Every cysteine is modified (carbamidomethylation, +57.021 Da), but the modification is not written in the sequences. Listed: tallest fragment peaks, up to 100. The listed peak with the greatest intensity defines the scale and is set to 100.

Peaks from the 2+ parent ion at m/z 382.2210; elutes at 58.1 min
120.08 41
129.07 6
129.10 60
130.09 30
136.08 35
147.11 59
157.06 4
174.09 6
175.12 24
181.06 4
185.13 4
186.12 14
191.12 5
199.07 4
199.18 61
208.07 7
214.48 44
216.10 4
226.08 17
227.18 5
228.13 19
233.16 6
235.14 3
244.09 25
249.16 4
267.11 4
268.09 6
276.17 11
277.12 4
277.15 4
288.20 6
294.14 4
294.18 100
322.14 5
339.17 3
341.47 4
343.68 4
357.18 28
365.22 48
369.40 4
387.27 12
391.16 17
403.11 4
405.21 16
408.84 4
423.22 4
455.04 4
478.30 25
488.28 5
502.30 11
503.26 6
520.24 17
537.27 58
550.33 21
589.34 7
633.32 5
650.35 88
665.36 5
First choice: IIDGAFK
Reliability: 95%
Elemental formula: C36H58N8O10
Mass error: -0.2 ppm
Share of listed intensity explained: 66%
Backbone bonds with an ion: 5 of 6
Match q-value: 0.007
Protein match: Periplasmic protein (NAMH_0476, B9L8D6)
Assigned peaks: y2 (294.18), y6 (650.35), a2 (199.18), y1-H2O (129.10), y1 (147.11), y5 (537.27), y3 (365.22), imm F (120.08), y1-NH3 (130.09), int IDGA (357.18), int DGA (244.09), y5-NH3 (520.24), int DGAF (391.16), y4-NH3 (405.21), y2-H2O (276.17), int GA (129.07), y6-NH3 (633.32), b2 (227.18), y2-NH3 (277.15)

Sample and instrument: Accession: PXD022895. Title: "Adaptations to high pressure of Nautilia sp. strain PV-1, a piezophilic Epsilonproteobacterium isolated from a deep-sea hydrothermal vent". Source species: Nautilia sp. PV-1. Cells lysed in Laemmli buffer with sonication and urea, SDS-PAGE gel bands trypsin-digested, peptides desalted on a precolumn and separated on a 75 µm nano column; label-free spectral counting on Q Exactive HF with nanoelectrospray. Enzyme: trypsin. Instrument for these spectra: Q Exactive HF.